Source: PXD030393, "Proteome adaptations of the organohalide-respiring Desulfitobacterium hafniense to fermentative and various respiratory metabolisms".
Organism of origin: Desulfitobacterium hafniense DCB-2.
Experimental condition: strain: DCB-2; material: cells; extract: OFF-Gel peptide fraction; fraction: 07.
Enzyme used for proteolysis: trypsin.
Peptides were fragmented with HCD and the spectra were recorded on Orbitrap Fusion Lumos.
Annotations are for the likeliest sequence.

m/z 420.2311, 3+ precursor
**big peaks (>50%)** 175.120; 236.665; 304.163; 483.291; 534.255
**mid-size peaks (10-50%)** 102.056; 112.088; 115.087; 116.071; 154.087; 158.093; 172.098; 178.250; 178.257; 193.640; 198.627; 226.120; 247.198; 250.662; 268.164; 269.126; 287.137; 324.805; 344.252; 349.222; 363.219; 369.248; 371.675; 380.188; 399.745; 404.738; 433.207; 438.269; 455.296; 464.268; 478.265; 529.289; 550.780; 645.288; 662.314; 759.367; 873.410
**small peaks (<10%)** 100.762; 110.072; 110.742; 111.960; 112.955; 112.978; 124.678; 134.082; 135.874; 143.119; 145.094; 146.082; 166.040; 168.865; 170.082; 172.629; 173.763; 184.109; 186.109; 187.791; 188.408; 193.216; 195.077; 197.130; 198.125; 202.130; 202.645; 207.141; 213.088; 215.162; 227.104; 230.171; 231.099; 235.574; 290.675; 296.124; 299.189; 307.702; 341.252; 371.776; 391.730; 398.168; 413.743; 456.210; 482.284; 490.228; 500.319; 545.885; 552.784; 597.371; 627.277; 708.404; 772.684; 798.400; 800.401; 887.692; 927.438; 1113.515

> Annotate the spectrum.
{"175.120": "y1", "304.163": "y2", "433.207": "y3", "534.255": "y4", "662.314": "y5", "759.367": "y6", "380.188": "y6++", "873.410": "y7", "193.640": "b1++", "500.319": "b2", "250.662": "b2++", "597.371": "b3", "299.189": "b3++", "363.219": "b4++", "413.743": "b5++", "478.265": "b6++", "158.093": "y1-NH3", "287.137": "y2-NH3", "645.288": "y5-NH3", "371.675": "y6-NH3++", "483.291": "b2-NH3", "290.675": "b3-NH3++", "708.404": "b4-NH3", "404.738": "b5-H2O++", "198.125": "internal PQ-CO", "213.088": "internal TQ(deam)-H2O", "226.120": "internal PQ", "231.099": "internal TQ(deam)", "456.210": "internal PQTQ(deam)", "102.056": "imm(E)", "112.088": "imm(R-NH3)", "230.171": "tag ion"}

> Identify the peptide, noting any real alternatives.
* (tmt)-RNPQTQ(deam)ER (very high, 99%)

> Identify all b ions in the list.
b1, b2, b3, b4, b5 and b6.

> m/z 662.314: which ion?
That's y5 at m/z 662.314, in other words the last 5 residues (QTQER), charge 1+.

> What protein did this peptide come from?
Flavin-dependent thymidylate synthase (thyX, B8G1U4), residues 108 to 115.